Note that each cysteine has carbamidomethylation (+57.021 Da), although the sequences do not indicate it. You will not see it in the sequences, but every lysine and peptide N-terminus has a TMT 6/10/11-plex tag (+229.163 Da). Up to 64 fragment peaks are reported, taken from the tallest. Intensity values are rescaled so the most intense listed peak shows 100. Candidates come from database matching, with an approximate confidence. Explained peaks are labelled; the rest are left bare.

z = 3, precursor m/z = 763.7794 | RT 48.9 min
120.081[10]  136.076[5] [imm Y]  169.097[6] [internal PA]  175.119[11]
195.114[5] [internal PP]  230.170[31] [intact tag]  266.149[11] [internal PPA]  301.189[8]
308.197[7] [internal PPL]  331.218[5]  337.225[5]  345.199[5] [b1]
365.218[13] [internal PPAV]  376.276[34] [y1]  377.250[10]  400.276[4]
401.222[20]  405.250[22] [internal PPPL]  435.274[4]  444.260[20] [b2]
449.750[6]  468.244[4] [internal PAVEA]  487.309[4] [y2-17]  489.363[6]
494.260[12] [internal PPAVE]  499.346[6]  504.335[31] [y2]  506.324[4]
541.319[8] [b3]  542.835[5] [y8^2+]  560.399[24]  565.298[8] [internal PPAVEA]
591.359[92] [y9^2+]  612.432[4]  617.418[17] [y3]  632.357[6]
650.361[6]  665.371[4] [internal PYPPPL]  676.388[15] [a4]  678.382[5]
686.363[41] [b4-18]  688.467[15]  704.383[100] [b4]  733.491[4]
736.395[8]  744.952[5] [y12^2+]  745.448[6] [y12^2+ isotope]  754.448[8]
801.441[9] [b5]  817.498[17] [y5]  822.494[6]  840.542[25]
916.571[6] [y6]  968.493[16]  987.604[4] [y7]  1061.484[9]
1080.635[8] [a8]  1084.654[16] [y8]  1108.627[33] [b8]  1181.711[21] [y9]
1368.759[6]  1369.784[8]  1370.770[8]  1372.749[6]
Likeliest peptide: DVPYPPPLPPAVEAIQK, confident, 99%
Mods: only the fixed ones
Chemical formula: C103[13C]8H175N21[15N]2O28
Monoisotopic mass: 2288.3186 Da
Bond coverage: 13 of 16
Order not shown by the fragments: P6-L8, E13-A14

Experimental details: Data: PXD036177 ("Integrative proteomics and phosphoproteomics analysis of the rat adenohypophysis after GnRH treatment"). Sample species: Rattus norvegicus. Experimental condition: material: adenohypophysis; multiplexed conditions: negative control and GnRH (gonadorelin) treated. Digested with trypsin. Instrument: Q Exactive HF, HCD.